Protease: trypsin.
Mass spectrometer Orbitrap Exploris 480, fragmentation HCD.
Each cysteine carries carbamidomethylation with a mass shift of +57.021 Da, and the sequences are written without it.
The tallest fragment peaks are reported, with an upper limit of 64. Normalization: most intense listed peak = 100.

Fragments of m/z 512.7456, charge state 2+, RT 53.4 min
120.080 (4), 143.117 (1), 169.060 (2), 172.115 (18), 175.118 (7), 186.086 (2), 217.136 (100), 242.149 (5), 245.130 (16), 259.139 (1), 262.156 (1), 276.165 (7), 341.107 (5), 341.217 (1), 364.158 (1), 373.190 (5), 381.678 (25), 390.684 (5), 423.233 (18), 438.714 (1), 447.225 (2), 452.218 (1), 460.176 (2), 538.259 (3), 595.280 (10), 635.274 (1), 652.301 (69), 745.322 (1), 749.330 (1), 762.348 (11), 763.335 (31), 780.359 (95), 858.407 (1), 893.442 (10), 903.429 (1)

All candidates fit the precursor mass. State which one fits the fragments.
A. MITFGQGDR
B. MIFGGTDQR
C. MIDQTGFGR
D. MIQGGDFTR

(D)
How many b and y ions match? 6 for A, 6 for B, 6 for C and 13 for D.

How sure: near certain
Fragment matches: 120.080 -> immonium F, 175.118 -> y1, 186.086 -> int. QG, 217.136 -> a2, 242.149 -> int. IQ, 245.130 -> b2, 259.139 -> y2-17, 276.165 -> y2, 373.190 -> b3, 381.678 -> y7-18^2, 390.684 -> y7^2, 423.233 -> y3, 438.714 -> y8-17^2, 447.225 -> y8^2, 538.259 -> y4, 595.280 -> y5, 635.274 -> y6-17, 652.301 -> y6, 749.330 -> b7, 762.348 -> y7-18, 763.335 -> y7-17, 780.359 -> y7, 893.442 -> y8